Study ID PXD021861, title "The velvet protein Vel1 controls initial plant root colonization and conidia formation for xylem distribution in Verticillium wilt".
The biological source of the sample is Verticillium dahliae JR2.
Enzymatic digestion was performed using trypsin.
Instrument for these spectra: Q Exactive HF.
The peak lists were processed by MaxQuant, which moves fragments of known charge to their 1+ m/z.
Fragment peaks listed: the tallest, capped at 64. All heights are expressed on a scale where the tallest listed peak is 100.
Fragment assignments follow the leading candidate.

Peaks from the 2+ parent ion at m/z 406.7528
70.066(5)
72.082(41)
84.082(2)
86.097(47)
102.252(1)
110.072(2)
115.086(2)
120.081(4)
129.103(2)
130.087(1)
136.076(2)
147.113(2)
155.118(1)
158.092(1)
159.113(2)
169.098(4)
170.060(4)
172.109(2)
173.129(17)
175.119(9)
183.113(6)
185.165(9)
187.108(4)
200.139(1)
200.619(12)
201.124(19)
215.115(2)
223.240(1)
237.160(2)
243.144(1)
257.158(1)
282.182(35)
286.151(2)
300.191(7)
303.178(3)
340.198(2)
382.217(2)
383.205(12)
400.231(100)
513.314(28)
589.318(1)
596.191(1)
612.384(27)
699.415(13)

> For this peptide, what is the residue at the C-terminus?
R, that is, arginine.

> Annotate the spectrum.
70.066 Imm-P; 72.082 Imm-V; 86.097 Imm-L/I; 158.092 y1-NH3; 159.113 SV-CO internal; 169.098 PA internal; 173.129 a2; 175.119 y1; 183.113 b2-H2O; 187.108 SV internal; 200.619 y4²⁺; 201.124 b2; 215.115 y2-NH3; 257.158 y5²⁺; 282.182 b3-H2O; 286.151 y3-NH3; 300.191 b3; 303.178 y3; 382.217 y4-H2O; 383.205 y4-NH3; 400.231 y4; 513.314 y5; 612.384 y6; 699.415 y7

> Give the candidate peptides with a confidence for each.
LSVLPAGR
Assignment confidence: very high

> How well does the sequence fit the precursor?
theoretical_mz=406.7531; error=-0.7 ppm.

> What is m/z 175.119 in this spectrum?
m/z 175.119 = y1; the last residue (R), charge 1+.